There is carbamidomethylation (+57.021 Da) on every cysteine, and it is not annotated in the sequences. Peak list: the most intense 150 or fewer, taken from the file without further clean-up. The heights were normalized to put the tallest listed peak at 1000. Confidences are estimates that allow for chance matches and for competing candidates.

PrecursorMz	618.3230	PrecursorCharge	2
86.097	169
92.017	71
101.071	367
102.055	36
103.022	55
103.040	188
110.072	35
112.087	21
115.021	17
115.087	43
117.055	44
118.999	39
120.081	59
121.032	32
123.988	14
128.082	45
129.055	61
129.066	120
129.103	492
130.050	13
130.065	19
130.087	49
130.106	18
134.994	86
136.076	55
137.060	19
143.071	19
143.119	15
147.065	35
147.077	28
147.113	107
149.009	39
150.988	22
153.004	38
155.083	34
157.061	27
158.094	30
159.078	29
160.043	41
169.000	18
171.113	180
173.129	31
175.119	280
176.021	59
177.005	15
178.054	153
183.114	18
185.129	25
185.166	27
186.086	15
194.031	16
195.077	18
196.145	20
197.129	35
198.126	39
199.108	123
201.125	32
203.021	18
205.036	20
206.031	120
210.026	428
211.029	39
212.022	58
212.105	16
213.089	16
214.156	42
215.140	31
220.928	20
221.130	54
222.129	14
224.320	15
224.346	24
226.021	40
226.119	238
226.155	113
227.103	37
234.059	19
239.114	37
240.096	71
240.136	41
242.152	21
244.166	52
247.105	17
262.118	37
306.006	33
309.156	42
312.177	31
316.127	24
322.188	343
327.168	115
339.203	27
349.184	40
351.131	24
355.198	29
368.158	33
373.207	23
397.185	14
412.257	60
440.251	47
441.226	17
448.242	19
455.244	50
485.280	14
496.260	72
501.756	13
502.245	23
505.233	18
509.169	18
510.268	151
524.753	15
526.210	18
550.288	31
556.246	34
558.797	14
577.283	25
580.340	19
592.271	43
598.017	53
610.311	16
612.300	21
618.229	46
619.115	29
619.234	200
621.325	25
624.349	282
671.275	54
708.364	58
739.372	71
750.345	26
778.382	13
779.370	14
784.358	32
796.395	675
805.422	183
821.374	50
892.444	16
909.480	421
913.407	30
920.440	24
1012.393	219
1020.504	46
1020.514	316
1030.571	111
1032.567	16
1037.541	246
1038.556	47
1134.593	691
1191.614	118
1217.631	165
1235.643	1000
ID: TPQIGDKFSSR, probability 0.99
Elemental formula: C53H86N16O18
Theoretical neutral mass: 1234.6306 Da
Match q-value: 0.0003
Order not fixed by the main ion series: K7-F8
Assignments: [(175.12, "y1"), (349.18, "y3"), (624.35, "y5"), (739.37, "y6"), (796.40, "y7"), (909.48, "y8"), (455.24, "y8^2+"), (1037.54, "y9"), (1134.59, "y10"), (199.11, "b2"), (327.17, "b3"), (440.25, "b4"), (612.30, "b6"), (158.09, "y1-NH3"), (778.38, "y7-H2O"), (779.37, "y7-NH3"), (1020.51, "y9-NH3"), (510.27, "y9-H2O^2+"), (558.80, "y10-H2O^2+"), (309.16, "b3-H2O"), (171.11, "a2"), (412.26, "a4"), (1235.64, "precursor"), (339.20, "PQI internal"), (86.10, "imm L/I"), (101.07, "imm Q"), (112.09, "imm R-NH3"), (120.08, "imm F")]

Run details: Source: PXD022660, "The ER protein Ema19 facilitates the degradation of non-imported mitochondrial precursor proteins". Organisms in this study: Chlamydomonas reinhardtii and Saccharomyces cerevisiae. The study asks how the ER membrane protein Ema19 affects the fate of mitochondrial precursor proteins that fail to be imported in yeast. Experimental condition: material: cell lysate; medium: full medium with 2% glucose; extract: GFP-Trap co-immunoprecipitation, on-bead tryptic digest. Protease for the digest: trypsin. The mass spectrometer was Q Exactive HF. Note that fragments of known charge are reported as if singly charged.